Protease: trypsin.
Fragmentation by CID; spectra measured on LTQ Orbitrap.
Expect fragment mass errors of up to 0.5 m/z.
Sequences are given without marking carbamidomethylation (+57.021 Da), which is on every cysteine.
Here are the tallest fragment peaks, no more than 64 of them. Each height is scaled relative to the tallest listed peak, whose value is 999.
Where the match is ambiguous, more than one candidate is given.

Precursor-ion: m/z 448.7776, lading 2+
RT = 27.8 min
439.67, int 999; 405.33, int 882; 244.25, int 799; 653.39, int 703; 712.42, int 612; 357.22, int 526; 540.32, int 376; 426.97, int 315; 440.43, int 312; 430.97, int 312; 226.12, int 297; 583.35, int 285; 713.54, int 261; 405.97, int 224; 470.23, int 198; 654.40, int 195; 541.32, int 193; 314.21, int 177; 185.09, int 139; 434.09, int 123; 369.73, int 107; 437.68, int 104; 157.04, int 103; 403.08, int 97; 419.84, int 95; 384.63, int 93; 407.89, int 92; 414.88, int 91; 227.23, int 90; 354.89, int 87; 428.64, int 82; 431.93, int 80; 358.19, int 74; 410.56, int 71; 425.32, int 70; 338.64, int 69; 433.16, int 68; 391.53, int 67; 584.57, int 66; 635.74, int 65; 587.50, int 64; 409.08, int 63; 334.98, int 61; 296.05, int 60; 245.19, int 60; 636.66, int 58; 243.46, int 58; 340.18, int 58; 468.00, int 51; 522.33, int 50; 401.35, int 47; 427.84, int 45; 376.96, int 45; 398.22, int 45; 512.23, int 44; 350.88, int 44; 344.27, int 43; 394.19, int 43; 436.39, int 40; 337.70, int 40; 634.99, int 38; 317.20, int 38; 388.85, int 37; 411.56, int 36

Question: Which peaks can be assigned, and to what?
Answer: y(2) 244.25, y(3) 357.22, y(4) 470.23, y(5) 583.35, y(6) 712.42, y(7)++ 405.33, b(2) 185.09, b(3) 314.21, b(5) 540.32, b(6) 653.39, y(2)-H2O 226.12, y(3)-NH3 340.18, b(3)-H2O 296.05, b(5)-H2O 522.33, a(2) 157.04, parent-H2O++ 439.67, y(3) M+1 358.19, b(6) M+1 654.40, y(6) M+1 713.54

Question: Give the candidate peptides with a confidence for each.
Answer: SPEILIPK (confident)